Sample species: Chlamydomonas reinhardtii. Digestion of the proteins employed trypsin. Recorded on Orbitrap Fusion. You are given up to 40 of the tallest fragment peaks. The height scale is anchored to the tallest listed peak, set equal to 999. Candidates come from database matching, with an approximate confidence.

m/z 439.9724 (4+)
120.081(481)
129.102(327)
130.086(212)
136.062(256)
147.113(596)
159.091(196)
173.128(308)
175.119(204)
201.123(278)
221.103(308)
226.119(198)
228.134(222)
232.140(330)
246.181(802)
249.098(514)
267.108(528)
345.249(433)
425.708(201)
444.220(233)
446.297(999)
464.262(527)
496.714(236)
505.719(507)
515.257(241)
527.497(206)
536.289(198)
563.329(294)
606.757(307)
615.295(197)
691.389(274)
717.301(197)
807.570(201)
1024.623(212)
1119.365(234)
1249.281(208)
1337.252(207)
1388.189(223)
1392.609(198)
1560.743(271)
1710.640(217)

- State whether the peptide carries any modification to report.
  No, none.

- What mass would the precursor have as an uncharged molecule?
  1755.860 Da [(m/z − 1.00728) × 4].

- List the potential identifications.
  EHWANDKEMAVTVVK
Match probability: 0.99
Alternative assignments: none close

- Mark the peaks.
  y1-H2O 129.10, y1-NH3 130.09, y1 147.11, immonium W 159.09, y3^2+ 173.13, int. VT 201.12, y2 246.18, b2-H2O 249.10, b2 267.11, y3 345.25, y4 446.30, b8-H2O^2+ 496.71, b8^2+ 505.72, b10^2+ 606.76

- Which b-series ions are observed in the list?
  b2, b8 and b10.

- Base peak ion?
  The signal at m/z 446.297 is annotated y4: the last 4 residues (TVVK), charge 1+.

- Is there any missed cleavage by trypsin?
  1, after K7.

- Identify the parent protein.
  Eukaryotic translation initiation factor 5A (CHLRE_02g097400v5, A8I297), residues 133 to 147.